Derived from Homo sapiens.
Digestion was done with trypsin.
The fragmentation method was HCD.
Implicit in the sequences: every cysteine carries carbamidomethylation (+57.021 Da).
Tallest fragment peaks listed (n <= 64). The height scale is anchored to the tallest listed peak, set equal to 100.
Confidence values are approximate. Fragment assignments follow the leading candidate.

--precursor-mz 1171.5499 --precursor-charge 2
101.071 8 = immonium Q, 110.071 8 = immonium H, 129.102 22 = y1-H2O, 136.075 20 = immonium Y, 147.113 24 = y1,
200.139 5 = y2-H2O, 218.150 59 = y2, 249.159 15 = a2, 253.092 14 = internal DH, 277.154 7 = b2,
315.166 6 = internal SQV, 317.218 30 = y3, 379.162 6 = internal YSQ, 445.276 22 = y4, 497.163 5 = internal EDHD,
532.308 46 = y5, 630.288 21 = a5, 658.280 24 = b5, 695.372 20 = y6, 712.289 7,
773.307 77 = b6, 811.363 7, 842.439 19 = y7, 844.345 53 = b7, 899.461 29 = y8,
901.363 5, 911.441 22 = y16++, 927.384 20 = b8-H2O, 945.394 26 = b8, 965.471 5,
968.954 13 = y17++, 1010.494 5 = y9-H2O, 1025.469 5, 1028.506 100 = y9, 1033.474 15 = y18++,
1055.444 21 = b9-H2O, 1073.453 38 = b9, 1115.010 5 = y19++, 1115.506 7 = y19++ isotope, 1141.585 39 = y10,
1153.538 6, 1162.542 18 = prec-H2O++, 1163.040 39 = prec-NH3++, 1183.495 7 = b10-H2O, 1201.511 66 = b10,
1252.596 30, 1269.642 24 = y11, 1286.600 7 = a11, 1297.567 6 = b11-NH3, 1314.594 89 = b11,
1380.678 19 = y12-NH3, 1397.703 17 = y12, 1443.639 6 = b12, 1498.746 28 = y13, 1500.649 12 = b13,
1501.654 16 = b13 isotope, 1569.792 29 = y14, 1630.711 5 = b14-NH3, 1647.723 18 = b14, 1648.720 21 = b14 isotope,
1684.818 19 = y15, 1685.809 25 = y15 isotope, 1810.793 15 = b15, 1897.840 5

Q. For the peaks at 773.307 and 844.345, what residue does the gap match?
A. They sit 71.038 apart, and that matches alanine (A) (residue mass 71.037).

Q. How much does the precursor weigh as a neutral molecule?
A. It comes to 2341.085 Da, via (m/z − 1.00728) × 2.

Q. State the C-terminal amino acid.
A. K, lysine.

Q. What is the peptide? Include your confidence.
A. {"IYEDHDATQQLQ[Deamidated]GFYSQVAK": 0.99}